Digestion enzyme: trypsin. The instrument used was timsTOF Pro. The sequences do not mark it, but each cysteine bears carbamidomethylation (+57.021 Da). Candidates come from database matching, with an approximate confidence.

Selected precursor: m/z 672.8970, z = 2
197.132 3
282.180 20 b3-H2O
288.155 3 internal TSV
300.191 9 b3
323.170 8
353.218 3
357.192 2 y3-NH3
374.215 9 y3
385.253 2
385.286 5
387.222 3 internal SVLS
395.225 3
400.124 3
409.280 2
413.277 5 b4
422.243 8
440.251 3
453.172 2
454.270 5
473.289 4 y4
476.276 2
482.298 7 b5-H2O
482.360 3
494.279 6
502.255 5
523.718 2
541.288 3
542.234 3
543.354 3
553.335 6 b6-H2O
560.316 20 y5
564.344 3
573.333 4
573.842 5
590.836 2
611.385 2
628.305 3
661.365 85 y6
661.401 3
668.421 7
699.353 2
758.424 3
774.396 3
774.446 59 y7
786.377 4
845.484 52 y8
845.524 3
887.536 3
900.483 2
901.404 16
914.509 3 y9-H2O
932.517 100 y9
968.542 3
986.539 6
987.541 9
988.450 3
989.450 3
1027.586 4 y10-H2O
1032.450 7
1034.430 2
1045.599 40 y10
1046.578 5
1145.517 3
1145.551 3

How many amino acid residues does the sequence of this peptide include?
Number of residues: 13.

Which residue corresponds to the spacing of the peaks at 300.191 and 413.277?
Between the peaks lies a gap of 113.086, matching leucine or isoleucine (L/I), for which the residue mass is 113.084.

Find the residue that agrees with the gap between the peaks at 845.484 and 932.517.
The peaks are 87.033 apart, matching serine (S) with residue mass 87.032.

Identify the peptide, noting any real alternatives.
LSVLSAITSVQAR
Confidence in the match: 0.99